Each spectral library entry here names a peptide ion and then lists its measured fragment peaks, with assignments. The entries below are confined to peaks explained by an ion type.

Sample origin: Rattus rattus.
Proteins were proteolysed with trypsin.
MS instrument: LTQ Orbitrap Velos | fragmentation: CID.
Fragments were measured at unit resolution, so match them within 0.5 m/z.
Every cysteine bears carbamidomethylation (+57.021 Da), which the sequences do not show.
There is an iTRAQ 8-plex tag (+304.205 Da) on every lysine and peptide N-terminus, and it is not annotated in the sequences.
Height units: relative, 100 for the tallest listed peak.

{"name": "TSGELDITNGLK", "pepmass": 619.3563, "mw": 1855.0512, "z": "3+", "mzs": [368.46,406.32,445.36,451.37,452.37,454.43,510.77,552.22,561.43,564.43,565.48,621.45,646.99,673.49,679.42,694.69,703.61,718.48,735.56,736.61,792.53,836.59,907.54,908.56,1020.64,1021.63,1292.67], "intensities": [4,5,4,100,11,7,9,11,25,36,8,7,85,3,8,11,18,7,14,3,9,12,31,11,18,6,4], "annotation": ["y4^2","b1","b6-H2O^2","y1","y1+i","b6^2","b7^2","b8-H2O^2","b8^2","y2","y2+i","y3","b10^2","y10-H2O^2","b4","b11-H2O^2","b11^2","y4-NH3","y4","y4+i","b5","y5","b6","b6+i","b7","b7+i","b10"]}
Assignment confidence: 0.99

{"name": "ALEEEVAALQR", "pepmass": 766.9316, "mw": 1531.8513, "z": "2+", "mzs": [376.36,461.43,487.38,489.42,558.37,590.51,618.45,619.49,657.55,658.57,719.60,786.55,787.63,876.53,877.66,897.59,898.47,915.64,916.66,975.66,976.66,1026.63,1044.65,1045.64,1046.67,1047.68,1117.67,1118.65,1157.69,1158.70], "intensities": [88,9,14,32,27,9,39,11,40,13,8,39,14,50,18,8,9,67,24,23,11,14,65,34,23,11,22,14,100,52], "annotation": ["b1","a2","y4","b2","y5","a3","b3","b3+i","y6","y6+i","a4","y7","y7+i","b5","b5+i","y8-H2O","y8-NH3","y8","y8+i","b6","b6+i","y9-H2O","y9","y9+i","b7","b7+i","b8","b8+i","y10","y10+i"]}
Assignment confidence: 0.99

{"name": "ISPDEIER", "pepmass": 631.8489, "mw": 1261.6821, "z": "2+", "mzs": [304.43,390.36,417.35,418.36,419.37,487.36,505.27,506.43,528.30,546.26,547.41,602.37,661.37,717.54,718.60,741.55,758.51,759.50,827.60,828.48,845.53], "intensities": [21,29,23,100,10,18,25,5,17,65,15,5,14,40,6,5,23,10,6,9,78], "annotation": ["y2","a1","y3","b1","b1+i","b2-H2O","b2","b2+i","y4-H2O","y4","y4+i","b3","y5","b4","b4+i","y6-NH3","y6","y6+i","y7-H2O","b5-H2O or y7-NH3","y7"]}
Assignment confidence: 0.99